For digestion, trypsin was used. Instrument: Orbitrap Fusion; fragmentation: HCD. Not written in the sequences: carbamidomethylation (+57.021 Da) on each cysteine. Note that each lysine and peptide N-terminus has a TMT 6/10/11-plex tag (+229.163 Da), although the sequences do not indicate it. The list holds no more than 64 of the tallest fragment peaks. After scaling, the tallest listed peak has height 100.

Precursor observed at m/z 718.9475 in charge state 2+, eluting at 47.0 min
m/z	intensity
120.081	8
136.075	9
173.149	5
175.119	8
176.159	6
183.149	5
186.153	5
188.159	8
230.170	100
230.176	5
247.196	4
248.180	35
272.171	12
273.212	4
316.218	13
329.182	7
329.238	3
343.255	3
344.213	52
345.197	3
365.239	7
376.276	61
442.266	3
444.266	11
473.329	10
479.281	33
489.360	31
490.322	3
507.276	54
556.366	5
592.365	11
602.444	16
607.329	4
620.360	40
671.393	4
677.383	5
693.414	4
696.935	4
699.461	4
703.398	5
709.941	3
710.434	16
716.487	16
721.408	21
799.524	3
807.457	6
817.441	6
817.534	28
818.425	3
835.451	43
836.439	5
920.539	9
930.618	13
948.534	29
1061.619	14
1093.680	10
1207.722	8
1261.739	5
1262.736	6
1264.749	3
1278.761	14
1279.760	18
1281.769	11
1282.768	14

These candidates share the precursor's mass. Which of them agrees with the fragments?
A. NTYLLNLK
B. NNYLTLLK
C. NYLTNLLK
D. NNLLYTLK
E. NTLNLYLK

C, which is NYLTNLLK.

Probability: 99%
Explained peaks: 230.170 -> intact tag | 376.276 -> y1 | 507.276 -> b2 | 344.213 -> b1 | 835.451 -> b5 | 620.360 -> b3 | 479.281 -> a2 | 489.360 -> y2 | 948.534 -> b6 | 817.534 -> y5 | 721.408 -> b4 | 716.487 -> y4 | 710.434 -> p-NH3^2+ | 602.444 -> y3 | 1061.619 -> b7 | 316.218 -> a1 | 930.618 -> y6 | 592.365 -> a3 | 1093.680 -> y7 | 136.075 -> imm Y | 920.539 -> a6 | 329.182 -> int(LTN) | 817.441 -> b5-H2O | 807.457 -> a5 | 703.398 -> b4-H2O | 699.461 -> y4-NH3 | 693.414 -> a4 | 818.425 -> b5-NH3 | 799.524 -> y5-H2O | 709.941 -> p-H2O^2+ | 442.266 -> int(LTNL)